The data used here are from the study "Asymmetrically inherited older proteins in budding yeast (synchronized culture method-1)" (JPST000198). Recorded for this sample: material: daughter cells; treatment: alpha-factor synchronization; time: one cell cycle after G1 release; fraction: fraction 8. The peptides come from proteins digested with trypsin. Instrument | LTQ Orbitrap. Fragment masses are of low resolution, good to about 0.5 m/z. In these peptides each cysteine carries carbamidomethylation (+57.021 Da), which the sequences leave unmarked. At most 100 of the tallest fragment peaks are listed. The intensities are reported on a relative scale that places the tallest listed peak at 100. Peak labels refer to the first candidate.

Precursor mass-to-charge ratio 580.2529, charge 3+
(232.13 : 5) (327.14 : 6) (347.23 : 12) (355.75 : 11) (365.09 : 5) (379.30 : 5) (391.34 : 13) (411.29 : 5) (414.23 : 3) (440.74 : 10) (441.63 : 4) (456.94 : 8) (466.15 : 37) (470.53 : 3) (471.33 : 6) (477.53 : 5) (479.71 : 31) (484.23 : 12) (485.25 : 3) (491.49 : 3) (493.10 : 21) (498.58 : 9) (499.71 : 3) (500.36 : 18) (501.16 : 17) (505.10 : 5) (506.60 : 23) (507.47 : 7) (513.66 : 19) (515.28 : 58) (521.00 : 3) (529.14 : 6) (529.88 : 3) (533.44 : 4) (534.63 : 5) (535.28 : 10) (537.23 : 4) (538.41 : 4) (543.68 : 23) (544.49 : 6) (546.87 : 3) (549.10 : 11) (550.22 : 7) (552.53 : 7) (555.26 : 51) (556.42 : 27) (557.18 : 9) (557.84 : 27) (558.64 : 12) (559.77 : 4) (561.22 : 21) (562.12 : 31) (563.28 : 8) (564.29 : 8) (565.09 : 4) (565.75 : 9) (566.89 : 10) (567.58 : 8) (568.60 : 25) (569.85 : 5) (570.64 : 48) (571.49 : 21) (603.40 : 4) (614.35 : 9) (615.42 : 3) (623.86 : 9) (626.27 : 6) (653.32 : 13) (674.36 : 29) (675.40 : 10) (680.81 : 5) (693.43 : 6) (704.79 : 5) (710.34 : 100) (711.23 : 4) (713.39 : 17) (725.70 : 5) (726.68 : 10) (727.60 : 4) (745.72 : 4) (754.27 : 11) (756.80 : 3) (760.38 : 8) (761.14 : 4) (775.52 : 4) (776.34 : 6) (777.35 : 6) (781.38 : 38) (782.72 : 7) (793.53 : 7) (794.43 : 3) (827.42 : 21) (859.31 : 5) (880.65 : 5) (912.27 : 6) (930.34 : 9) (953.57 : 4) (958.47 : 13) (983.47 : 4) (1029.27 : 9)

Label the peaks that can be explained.
| m/z | ion |
|---|---|
| 232.13 | y2+ |
| 379.30 | y3+ |
| 653.32 | y5+ |
| 710.34 | y6+ |
| 355.75 | y6++ |
| 781.38 | y7+ |
| 391.34 | y7++ |
| 513.66 | y9++ |
| 614.35 | b5+ |
| 713.39 | b6+ |
| 827.42 | b7+ |
| 414.23 | b7++ |
| 958.47 | b8+ |
| 479.71 | b8++ |
| 543.68 | b10++ |
| 623.86 | b11++ |
| 680.81 | b12++ |
| 754.27 | b13++ |
| 515.28 | b4+ or b9++ |
| 615.42 | b5+ iso1 |
| 711.23 | y6+ iso1 |

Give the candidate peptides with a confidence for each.
DHDFVVNMAGCNFGR (confident, 99%)

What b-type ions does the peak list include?
b5, b6, b7, b8, b10, b11, b12 and b13.

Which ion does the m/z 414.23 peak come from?
The signal at m/z 414.23 corresponds to b7++, namely the first 7 residues (DHDFVVN), charge 2+.

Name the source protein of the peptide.
Probable alpha-1,6-mannosyltransferase MNN10 (MNN10, P50108), residues 352 to 366.

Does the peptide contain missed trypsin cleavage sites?
The peptide contains none.